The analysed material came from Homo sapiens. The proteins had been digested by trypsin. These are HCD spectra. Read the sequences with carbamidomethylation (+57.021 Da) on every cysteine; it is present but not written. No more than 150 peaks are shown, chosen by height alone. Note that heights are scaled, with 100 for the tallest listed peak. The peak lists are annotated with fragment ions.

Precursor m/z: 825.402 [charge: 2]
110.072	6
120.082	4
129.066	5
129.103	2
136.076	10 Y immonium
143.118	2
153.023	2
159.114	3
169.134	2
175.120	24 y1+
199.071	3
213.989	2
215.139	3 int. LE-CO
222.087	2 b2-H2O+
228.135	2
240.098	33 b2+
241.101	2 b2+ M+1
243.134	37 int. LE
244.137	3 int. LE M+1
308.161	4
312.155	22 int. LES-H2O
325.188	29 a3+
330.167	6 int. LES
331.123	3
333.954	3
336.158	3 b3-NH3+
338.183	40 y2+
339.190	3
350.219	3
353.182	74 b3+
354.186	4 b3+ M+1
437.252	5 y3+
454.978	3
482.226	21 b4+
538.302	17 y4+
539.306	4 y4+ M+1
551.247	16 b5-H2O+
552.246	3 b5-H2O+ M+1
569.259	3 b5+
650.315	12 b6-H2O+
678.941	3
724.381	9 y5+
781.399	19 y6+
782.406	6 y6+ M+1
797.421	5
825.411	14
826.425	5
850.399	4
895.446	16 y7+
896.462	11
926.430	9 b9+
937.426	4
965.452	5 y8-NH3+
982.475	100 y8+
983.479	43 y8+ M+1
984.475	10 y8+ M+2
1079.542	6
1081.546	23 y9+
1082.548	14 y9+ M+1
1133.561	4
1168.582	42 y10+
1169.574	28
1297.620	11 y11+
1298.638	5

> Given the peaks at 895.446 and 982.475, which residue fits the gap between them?
gap=87.029; residue=serine (S); residue mass=87.032

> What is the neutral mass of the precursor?
Result 1648.789 Da; calc: (m/z − 1.00728) × 2.

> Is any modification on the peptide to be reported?
Yes. Modification list: cyclisation to pyroglutamate on the N-terminus.

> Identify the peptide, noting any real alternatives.
[Gln->pyro-Glu]-QQLESVSNGWTVYR (prob. 99%)

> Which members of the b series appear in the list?
b2, b3, b4, b5 and b9.

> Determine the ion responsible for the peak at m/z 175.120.
m/z 175.120 is identified as y1+, representing the last residue (R), charge 1+.

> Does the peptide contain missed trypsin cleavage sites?
Zero missed sites.

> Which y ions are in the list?
y1, y2, y3, y4, y5, y6, y7, y8, y9, y10 and y11.